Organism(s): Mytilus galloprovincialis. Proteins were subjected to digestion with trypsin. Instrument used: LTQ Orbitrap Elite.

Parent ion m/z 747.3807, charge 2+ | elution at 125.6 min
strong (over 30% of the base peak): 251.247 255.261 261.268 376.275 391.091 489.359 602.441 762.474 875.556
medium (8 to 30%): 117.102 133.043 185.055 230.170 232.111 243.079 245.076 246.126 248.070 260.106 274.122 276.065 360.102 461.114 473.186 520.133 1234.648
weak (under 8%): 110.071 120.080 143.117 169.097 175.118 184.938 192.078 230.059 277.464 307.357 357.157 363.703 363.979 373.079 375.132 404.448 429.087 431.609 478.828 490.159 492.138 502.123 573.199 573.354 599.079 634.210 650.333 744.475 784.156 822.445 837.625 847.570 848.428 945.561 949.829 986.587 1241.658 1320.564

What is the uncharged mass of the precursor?
1492.747 Da, obtained as 2 × (m/z − 1.00728).

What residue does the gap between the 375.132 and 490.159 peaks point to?
The distance between the peaks is 115.027, which fits the residue mass of aspartate (D), 115.027.

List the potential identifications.
  VC[Carbamidomethyl]DDELC[Carbamidomethyl]LIK[TMT6plex], 99%

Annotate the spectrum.
133.043 immonium C(cam) | 230.170 cleaved tag | 232.111 a2 | 245.076 internal DE | 246.126 internal LC[Carbamidomethyl]-CO | 248.070 internal C[Carbamidomethyl]D-CO | 260.106 b2 | 274.122 internal LC[Carbamidomethyl] | 276.065 internal C[Carbamidomethyl]D | 360.102 internal DDE | 375.132 b3 | 376.275 y1 | 391.091 internal C[Carbamidomethyl]DD | 473.186 internal DDEL | 489.359 y2 | 490.159 b4 | 520.133 internal C[Carbamidomethyl]DDE | 602.441 y3 | 762.474 y4 | 875.556 y5 | 986.587 y6-H2O | 1234.648 y8

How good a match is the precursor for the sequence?
A theoretical m/z of 747.3807 puts the error at 0.0 ppm.

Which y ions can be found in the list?
y1, y2, y3, y4, y5 and y8.

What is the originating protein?
T-complex protein 1 subunit alpha (MGAL_10B085441, A0A8B6DIG2), residues 367 to 376.